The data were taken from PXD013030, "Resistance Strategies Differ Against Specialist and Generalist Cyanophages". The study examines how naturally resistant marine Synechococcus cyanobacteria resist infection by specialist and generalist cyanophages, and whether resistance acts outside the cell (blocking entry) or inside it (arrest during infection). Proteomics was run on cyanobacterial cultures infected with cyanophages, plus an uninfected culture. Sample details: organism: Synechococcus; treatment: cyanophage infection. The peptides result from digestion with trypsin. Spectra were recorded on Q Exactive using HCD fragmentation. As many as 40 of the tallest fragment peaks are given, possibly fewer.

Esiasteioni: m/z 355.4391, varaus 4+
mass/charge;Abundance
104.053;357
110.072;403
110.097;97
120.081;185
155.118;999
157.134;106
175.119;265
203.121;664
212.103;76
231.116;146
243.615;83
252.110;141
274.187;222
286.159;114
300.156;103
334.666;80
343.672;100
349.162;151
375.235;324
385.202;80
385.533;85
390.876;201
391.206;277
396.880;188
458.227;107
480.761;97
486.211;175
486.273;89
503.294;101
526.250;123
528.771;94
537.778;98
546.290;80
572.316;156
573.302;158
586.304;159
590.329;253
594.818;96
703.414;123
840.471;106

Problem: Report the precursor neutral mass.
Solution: Multiplying (m/z − 1.00728) by 4 gives a neutral mass of 1417.727 Da.

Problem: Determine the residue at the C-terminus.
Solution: Arginine, i.e. R.

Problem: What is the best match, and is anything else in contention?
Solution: VMPNHHLSQTVR (confidence 99%)

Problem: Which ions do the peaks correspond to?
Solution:
- 104.053: imm. M
- 110.072: imm. H
- 175.119: y1
- 203.121: a2
- 212.103: internal PN
- 231.116: b2
- 252.110: internal NH
- 274.187: y2
- 349.162: internal PNH
- 375.235: y3
- 396.880: y10(3+)
- 486.273: y4-17
- 503.294: y4
- 537.778: y9-17(2+)
- 546.290: y9(2+)
- 572.316: y5-18
- 573.302: y5-17
- 586.304: y10-17(2+)
- 590.329: y5
- 594.818: y10(2+)
- 703.414: y6
- 840.471: y7